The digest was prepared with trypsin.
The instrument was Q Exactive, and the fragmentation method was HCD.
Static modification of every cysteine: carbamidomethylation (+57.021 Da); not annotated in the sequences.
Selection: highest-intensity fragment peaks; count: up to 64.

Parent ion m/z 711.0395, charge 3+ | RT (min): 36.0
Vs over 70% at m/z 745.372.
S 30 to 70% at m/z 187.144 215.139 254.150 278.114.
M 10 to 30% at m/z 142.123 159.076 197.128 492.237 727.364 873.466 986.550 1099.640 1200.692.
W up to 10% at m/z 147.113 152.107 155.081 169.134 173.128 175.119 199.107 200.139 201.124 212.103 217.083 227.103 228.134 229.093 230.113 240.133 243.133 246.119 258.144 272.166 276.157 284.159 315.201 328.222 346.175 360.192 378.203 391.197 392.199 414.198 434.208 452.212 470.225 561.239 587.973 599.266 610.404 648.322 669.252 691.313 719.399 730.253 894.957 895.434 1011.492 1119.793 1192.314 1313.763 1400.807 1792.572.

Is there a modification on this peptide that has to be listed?
Nope.

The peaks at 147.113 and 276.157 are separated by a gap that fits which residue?
The peaks are 129.044 apart, matching glutamate (E) with residue mass 129.043.

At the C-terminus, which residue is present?
Lysine (K)

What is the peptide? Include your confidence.
LTGAGGGGCSITLLKPGVSEEK - 99%

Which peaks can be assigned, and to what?
147.113  y1
155.081  internal PG
159.076  internal TG
173.128  internal SI-CO
187.144  a2
197.128  b2-H2O
201.124  internal SI
212.103  internal TGA-H2O
215.139  b2
217.083  internal SE
229.093  internal GGGG
230.113  internal TGA
254.150  b3-H2O
258.144  y2-H2O
276.157  y2
328.222  internal ITL
470.225  internal PGVSE
492.237  y4
599.266  internal PGVSEE
648.322  y6
727.364  y7-H2O
745.372  y7
873.466  y8
894.957  y18^2
986.550  y9
1099.640  y10
1200.692  y11
1313.763  y12
1400.807  y13

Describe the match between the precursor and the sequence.
The error is -1.1 ppm relative to the theoretical m/z of 711.0403.

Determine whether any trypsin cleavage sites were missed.
Count: 0.

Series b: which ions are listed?
b2.